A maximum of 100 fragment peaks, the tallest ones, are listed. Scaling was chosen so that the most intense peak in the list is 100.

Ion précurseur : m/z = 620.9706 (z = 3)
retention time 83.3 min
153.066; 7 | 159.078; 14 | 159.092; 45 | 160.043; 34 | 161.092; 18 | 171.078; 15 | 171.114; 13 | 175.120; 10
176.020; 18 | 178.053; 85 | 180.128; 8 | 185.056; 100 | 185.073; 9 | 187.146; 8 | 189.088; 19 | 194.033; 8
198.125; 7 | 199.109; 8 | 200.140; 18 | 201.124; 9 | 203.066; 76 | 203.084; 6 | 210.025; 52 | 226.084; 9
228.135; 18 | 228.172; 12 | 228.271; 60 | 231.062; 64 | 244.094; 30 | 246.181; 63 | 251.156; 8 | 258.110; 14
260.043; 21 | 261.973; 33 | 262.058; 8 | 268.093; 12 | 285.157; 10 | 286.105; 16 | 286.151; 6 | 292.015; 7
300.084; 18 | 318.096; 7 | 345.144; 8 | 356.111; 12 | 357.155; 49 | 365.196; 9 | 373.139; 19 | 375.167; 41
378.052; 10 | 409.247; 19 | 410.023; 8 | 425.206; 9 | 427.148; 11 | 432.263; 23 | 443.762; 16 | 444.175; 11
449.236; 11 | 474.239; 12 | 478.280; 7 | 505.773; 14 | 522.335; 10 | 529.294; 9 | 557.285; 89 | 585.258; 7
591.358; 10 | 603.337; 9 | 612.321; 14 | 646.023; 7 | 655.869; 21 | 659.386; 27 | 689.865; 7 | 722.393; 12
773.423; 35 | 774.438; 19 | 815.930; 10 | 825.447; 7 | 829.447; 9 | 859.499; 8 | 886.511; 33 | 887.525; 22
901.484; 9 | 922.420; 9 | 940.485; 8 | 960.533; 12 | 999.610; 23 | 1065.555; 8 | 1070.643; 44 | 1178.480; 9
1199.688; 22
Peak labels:
246.181,y2
409.247,y3
522.335,y4
659.386,y5
773.423,y6
886.511,y7
443.762,y7^2
999.610,y8
1070.643,y9
1199.688,y10
815.930,y14^2
231.062,b2
318.096,b3
228.172,y2-H2O
655.869,y11-NH3^2
300.084,b3-H2O
203.066,a2
345.144,int(TDQ)
365.196,int(LNH)
373.139,int(DQE)
444.175,int(DQEA)
478.280,int(LLNH)
Candidate sequences:
1) DDSTDQEALLNHLYVK (confident, 99%)
Mods: none | Formula: C80H125N21O30 | Monoisotopic mass: 1859.8901 Da | Precursor error: -0.1 ppm | Cleavages seen: 11 of 15 | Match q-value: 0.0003 | Neutral mass: 1859.890 Da | Residues the ladder does not order: T4-Q6, V15-K16

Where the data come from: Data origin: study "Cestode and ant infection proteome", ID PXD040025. The biological material was derived from Temnothorax nylanderi. Protease: trypsin. Run on Q Exactive HF, fragmented with HCD.